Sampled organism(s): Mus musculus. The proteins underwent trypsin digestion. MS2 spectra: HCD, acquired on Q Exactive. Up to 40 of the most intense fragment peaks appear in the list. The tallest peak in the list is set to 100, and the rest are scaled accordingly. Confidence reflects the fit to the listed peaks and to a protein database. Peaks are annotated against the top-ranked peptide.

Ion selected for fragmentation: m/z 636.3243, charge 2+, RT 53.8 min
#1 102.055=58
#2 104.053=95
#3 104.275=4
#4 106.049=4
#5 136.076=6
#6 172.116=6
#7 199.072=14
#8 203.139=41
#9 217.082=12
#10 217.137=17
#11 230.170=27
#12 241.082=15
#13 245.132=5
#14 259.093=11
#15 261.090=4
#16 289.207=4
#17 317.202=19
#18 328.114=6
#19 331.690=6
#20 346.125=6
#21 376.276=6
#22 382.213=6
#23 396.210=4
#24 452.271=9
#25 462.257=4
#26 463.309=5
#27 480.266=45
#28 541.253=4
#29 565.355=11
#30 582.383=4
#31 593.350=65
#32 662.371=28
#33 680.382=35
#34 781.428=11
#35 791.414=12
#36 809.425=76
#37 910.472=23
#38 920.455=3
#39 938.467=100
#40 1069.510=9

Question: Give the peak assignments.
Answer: {"938.467": "b6", "104.053": "immonium M", "809.425": "b5", "593.350": "b3", "102.055": "immonium E", "480.266": "b2", "203.139": "y2", "680.382": "b4", "662.371": "b4-H2O", "230.170": "intact tag", "910.472": "a6", "317.202": "b1", "217.137": "internal MI-CO", "241.082": "internal EE-H2O", "199.072": "internal SE-H2O", "217.082": "internal SE", "791.414": "b5-H2O", "781.428": "a5", "259.093": "internal EE", "565.355": "a3", "452.271": "a2", "1069.510": "b7", "328.114": "internal SEE-H2O", "136.076": "immonium Y", "346.125": "internal SEE", "245.132": "internal MI", "462.257": "b2-H2O", "289.207": "a1", "261.090": "internal EM", "920.455": "b6-H2O"}

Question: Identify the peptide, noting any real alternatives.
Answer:
#1 [TMT6plex]-SYLSEEMIA | very strong, 99%

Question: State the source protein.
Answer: Troponin C, skeletal muscle (Tnnc2, P20801), residues 10 to 18.

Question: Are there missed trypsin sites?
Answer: None were missed.

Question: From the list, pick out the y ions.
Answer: y2.